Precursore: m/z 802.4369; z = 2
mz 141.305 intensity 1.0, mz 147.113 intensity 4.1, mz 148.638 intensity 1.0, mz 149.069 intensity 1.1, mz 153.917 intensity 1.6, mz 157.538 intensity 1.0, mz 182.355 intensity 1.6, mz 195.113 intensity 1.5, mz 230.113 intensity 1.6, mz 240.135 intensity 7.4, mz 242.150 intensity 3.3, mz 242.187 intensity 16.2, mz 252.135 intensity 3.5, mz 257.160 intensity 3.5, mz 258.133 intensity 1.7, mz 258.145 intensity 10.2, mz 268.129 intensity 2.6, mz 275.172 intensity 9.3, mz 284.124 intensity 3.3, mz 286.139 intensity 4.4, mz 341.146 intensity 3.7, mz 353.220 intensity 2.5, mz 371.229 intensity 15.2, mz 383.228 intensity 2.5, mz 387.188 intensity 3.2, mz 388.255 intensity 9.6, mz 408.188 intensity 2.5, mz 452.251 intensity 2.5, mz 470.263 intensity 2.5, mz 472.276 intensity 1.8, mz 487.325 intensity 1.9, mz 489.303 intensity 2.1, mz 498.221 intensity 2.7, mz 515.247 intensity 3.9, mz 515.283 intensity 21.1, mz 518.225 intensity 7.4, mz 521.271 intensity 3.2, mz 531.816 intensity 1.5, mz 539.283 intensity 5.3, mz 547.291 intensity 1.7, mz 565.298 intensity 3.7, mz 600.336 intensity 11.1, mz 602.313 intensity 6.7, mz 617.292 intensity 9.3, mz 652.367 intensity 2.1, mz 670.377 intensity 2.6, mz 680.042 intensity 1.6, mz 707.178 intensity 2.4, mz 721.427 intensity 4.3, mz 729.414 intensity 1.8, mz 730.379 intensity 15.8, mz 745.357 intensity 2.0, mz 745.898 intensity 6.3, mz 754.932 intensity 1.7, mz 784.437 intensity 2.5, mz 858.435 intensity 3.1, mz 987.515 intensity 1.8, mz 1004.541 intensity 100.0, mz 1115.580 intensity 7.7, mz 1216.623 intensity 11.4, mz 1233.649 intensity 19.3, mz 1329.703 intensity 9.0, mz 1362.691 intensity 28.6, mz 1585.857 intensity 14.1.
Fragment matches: 147.11 = y(1), 275.17 = y(2), 388.26 = y(3), 487.33 = y(4), 721.43 = y(6), 1004.54 = y(9), 1233.65 = y(11), 1362.69 = y(12), 745.90 = y(13)^2+, 242.19 = b(2), 371.23 = b(3), 472.28 = b(4), 600.34 = b(5), 1216.62 = b(11), 1329.70 = b(12), 257.16 = y(2)-H2O, 258.15 = y(2)-NH3, 987.52 = y(9)-NH3, 1115.58 = y(10)-NH3, 353.22 = b(3)-H2O, 230.11 = int. TQ, 242.15 = int. IQ, 284.12 = int. PGE, 518.23 = int. PGEAY, 617.29 = int. PGEAYV
What it could be: {"LKETQPGEAYVIQK": "99%"}
PTMs: none; Molecular formula: C72H118N18O23; Theoretical neutral mass: 1602.8617 Da; Precursor mass error: -1.5 ppm; Explained intensity: 67%; Bonds covered: 10 of 13; Protein match: Microtubule-associated protein 1B (Map1b, P14873); Position in protein: 864-877; Taxon: Mus musculus; Order not fixed by the main ion series: P6-E8, A9-Y10

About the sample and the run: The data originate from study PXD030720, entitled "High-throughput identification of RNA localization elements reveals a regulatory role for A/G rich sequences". Sample organism: Mus musculus. Recorded for this sample: material: RNA pull-down eluate from differentiated neuronal cell lysate; extract: desthiobiotinylated RNA affinity purification. The digest was prepared with trypsin. Instrument | Q Exactive HF. The software merged each recognised isotope cluster into one peak at charge 1.